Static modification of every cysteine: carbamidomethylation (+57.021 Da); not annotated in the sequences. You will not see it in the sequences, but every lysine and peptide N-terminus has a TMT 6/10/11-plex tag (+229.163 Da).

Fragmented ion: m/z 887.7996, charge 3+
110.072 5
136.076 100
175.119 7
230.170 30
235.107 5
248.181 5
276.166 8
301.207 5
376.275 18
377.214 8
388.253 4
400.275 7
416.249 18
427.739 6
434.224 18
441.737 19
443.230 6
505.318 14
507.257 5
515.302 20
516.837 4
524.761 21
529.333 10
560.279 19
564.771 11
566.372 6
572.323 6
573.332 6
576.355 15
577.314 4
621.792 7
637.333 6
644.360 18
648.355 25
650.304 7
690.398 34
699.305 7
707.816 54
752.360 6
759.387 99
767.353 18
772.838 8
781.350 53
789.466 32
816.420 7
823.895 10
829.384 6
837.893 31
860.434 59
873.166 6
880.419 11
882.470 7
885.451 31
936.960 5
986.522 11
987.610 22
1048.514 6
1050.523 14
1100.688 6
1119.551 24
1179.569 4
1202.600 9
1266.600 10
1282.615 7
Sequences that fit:
#1 AEFAPHMDNGDFIVVVNAEK: very strong
PTMs: only the fixed ones; Matched intensity: 41%; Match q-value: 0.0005; From protein: Large ribosomal subunit protein uL13 (rplM, A0A6P1ZMX9); Organism: Oceanidesulfovibrio marinus; Neutral mass: 2660.377 Da; Stretches of unproven order: E2-F3, P5-H6
Assignments: H immonium 110.072, tag ion 230.170, b1 301.207, y1 376.275, b6^2+ 441.737, y2 505.318, b7^2+ 507.257, b8^2+ 564.771, y3 576.355, b3 577.314, b9^2+ 621.792, b4 648.355, b10^2+ 650.304, y4 690.398, b11-17^2+ 699.305, b11^2+ 707.816, b12-17^2+ 772.838, b12^2+ 781.350, y5 789.466, y13-17^2+ 816.420, b13-17^2+ 829.384, b13^2+ 837.893, b6 882.470, b15^2+ 936.960, y7 987.610, y8 1100.688

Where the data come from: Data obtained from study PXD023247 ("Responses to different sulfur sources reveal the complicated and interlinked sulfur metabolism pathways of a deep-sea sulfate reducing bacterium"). Species sampled: Oceanidesulfovibrio marinus. Recorded for this sample: run type: fraction series; strain: CS1; material: cells. Peptides were generated by digestion with trypsin. The mass spectrometer used was Q Exactive Plus, with HCD as the fragmentation method.